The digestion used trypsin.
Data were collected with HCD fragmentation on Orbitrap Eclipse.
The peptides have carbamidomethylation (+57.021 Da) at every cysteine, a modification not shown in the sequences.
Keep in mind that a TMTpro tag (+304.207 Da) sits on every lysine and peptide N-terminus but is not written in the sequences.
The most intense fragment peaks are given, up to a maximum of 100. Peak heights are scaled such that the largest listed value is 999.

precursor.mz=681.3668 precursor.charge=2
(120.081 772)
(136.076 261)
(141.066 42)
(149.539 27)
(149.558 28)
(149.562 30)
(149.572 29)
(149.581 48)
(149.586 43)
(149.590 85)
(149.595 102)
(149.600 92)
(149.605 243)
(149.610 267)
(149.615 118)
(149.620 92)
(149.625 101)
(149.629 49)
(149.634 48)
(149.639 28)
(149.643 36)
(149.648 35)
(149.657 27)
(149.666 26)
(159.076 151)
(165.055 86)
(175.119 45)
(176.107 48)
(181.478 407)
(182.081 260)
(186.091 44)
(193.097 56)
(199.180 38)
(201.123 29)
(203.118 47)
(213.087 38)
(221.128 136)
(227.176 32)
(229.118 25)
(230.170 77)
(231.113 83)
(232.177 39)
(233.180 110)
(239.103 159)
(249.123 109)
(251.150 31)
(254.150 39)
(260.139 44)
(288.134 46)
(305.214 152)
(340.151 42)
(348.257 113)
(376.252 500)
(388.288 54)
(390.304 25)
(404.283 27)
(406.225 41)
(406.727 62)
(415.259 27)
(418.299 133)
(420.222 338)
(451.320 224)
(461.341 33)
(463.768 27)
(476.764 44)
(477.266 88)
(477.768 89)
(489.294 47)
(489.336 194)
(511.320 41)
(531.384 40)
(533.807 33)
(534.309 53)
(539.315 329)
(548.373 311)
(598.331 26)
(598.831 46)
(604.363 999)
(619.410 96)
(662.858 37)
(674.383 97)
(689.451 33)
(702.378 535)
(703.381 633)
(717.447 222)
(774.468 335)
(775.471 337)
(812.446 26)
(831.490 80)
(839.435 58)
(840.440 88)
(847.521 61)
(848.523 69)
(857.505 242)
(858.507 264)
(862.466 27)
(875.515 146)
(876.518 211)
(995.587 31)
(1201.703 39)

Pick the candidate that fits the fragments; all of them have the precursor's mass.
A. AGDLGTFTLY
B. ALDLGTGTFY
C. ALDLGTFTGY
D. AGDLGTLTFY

ALDLGTFTGY, choice C. b and y ions matched in the spectrum: 2 for A, 7 for B, 9 for C and 2 for D.

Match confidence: firm, 99%
Fragment matches:
y1 +Y 182.081
y2 +G 239.103
y3 +T 340.151
b1 +A 376.252
b2 +L 489.336
b3 +D 604.363
b4 +L 717.447
b5 +G 774.468
b6 +T 875.515
b6-H2O 857.505
a1 348.257
a2 461.341
a4 689.451
a6 847.521
Imm-F 120.081
Imm-Y 136.076
intact tag 305.214
b5 isotope 775.471
b6-H2O isotope 858.507